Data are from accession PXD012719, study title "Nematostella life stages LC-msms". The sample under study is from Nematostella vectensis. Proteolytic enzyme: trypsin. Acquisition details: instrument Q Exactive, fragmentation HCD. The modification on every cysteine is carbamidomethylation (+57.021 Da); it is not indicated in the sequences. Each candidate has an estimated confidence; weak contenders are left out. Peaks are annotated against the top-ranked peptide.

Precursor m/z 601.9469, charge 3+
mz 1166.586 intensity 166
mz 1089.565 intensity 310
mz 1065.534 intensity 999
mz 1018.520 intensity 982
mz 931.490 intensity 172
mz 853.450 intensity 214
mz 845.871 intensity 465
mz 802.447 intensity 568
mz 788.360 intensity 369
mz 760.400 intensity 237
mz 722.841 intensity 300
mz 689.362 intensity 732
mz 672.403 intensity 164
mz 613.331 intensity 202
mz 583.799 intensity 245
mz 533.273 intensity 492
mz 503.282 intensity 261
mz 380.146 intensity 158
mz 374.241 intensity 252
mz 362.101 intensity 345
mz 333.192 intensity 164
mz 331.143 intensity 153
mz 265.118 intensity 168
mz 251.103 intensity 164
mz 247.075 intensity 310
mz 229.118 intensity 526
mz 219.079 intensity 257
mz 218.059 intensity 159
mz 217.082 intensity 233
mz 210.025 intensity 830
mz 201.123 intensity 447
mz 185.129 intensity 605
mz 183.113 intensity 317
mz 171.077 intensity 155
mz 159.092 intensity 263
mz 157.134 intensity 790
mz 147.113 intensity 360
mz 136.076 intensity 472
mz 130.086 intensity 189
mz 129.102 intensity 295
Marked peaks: 147.113 -> y1 +K | 333.192 -> y2 +W | 853.450 -> y6 | 1065.534 -> y8 +PD | 533.273 -> y8++ | 1166.586 -> y9 +T | 583.799 -> y9++ | 722.841 -> y11++ +DY | 788.360 -> y12++ +M | 845.871 -> y13++ +D | 229.118 -> b2 +ID | 129.102 -> y1-H2O | 130.086 -> y1-NH3 | 201.123 -> a2 | 362.101 -> DMD internal | 380.146 -> DYT internal | 136.076 -> imm. Y | 159.092 -> imm. W
Best match: IDMDYTPDKQYTWK
ID confidence: 99%
Other possibilities: none
Formula: C82H118N18O26S
Calculated monoisotopic mass: 1802.8185 Da
Precursor mass error: +0.2 ppm
Matched intensity: 45%
Bond coverage: 8 of 13
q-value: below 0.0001
Taxon: Nematostella vectensis